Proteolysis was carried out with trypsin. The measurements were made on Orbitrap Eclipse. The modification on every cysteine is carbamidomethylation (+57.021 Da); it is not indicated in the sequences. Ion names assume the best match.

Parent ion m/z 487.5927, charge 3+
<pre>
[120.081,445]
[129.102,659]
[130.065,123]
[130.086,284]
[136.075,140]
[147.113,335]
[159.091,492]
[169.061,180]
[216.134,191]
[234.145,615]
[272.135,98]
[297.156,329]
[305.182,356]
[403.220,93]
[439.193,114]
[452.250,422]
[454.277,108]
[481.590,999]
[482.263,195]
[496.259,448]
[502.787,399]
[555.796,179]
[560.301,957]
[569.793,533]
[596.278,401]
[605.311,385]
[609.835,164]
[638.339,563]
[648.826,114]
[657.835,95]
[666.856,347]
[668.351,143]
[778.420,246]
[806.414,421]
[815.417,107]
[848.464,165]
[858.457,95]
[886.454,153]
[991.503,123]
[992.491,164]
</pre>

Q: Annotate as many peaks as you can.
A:
immonium F: 120.08
y1-H2O: 129.10
y1-NH3: 130.09
y1: 147.11
immonium W: 159.09
b2-NH3: 169.06
y2-H2O: 216.13
y2: 234.15
int. DR: 272.14
y3: 305.18
b8-H2O++: 403.22
b5-H2O: 439.19
y4: 452.25
prec-H2O+++: 481.59
b9-H2O++: 496.26
y8++: 502.79
y9++: 560.30
b10-H2O++: 569.79
b6-NH3: 596.28
b11-H2O++: 605.31
y10++: 609.84
b12-H2O++: 648.83
b12++: 657.84
y12++: 666.86
b8-NH3: 806.41
y7: 848.46
b9-H2O: 991.50
b9-NH3: 992.49

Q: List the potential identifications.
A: QGGVDRPLWFASK
Confidence: firm, 99%

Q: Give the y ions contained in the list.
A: y1, y2, y3, y4, y7, y8, y9, y10 and y12.

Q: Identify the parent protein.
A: Chlorophyll a-b binding protein 3, chloroplastic (lhca3, Q32904, Pisum sativum), residues 50 to 62; the same sequence is also encoded elsewhere (other genes: 1).

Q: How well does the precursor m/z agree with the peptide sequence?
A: The deviation from the calculated m/z of 487.5930 is -0.6 ppm.